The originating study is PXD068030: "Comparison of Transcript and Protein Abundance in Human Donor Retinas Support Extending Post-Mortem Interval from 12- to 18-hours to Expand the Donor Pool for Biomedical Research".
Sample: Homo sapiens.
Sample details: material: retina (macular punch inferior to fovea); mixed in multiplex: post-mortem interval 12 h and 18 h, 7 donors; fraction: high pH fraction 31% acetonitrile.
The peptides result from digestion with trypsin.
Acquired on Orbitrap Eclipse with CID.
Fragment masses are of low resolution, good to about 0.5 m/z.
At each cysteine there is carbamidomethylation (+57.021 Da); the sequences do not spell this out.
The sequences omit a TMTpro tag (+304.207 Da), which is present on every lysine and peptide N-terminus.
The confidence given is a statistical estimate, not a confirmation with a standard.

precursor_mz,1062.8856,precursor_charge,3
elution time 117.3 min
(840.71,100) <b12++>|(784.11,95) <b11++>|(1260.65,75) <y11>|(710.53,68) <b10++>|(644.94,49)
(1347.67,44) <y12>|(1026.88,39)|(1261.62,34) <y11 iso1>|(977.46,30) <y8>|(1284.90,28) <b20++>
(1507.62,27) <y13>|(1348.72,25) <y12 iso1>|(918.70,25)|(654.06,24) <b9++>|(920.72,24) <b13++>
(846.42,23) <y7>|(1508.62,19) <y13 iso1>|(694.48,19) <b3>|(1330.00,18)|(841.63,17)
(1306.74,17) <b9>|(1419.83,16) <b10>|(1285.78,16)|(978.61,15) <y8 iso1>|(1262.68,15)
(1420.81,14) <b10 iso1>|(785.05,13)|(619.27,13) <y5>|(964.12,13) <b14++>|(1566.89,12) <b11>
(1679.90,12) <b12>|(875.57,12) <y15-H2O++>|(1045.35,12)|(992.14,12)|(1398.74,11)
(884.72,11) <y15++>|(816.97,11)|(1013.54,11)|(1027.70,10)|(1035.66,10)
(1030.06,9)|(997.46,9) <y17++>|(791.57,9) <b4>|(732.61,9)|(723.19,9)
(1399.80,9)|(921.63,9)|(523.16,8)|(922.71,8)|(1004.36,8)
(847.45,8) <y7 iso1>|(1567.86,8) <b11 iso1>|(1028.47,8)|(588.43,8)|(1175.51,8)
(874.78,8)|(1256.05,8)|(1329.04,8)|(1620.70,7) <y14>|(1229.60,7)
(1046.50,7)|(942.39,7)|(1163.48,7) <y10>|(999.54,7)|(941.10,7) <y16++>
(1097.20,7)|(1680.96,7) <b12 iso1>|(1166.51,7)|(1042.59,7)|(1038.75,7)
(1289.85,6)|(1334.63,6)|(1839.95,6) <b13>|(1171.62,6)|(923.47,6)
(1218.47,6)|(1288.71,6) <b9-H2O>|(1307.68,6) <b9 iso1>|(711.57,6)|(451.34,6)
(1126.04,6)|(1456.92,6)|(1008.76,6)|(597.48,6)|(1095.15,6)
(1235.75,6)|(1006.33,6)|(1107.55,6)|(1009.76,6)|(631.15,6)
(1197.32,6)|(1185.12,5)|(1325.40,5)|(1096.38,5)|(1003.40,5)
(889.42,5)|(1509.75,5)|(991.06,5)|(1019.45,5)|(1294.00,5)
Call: IYLPEADSILFLCSPSVMNLDDLTR
Confidence: 99%
Modified residues: only the fixed ones; Formula: C136[13C]7H229N31[15N]2O44S2; Calculated monoisotopic mass: 3185.6313 Da; Mass error: +1.1 ppm; Matched intensity: 59%; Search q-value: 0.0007; Protein: Guanylate cyclase soluble subunit beta-1 (GUCY1B1, Q02153); Residues: 311-335; Organism: Homo sapiens; Peptide ends: one end was not made by the enzyme